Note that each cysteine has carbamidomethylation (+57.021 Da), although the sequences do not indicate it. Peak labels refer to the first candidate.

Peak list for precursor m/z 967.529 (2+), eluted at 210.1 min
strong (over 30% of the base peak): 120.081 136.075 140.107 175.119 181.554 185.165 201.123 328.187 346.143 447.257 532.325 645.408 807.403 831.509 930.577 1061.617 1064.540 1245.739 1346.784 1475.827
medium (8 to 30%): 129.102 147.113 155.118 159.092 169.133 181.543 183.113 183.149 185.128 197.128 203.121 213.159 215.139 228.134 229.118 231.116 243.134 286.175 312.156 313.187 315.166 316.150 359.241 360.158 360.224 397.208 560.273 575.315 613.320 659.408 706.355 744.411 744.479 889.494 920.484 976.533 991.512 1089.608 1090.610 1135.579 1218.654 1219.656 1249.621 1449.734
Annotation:
ion	m/z
immonium F	120.08
y1	175.12
a2	203.12
b2	231.12
int(VSV)	286.18
b3	346.14
int(MDL)	360.16
y4	532.33
y5	645.41
y6	744.48
y7	831.51
y8	930.58
y9	1061.62
y10	1245.74
y11	1346.78
y12	1475.83
Rank 1: VMDLETK(+56.03)MVSVLPIFR (good)
PTMs: propionylation on K7 | Calculated monoisotopic mass: 1933.0417 Da | Intensity explained: 40% | Backbone bonds with an ion: 12 of 15 | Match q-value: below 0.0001 | Species: Homo sapiens

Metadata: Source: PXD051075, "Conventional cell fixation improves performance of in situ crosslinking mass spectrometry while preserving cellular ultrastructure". The study covers Escherichia coli and Homo sapiens. Proteolysis: trypsin. The mass spectrometer used was Orbitrap Eclipse, with HCD as the fragmentation method.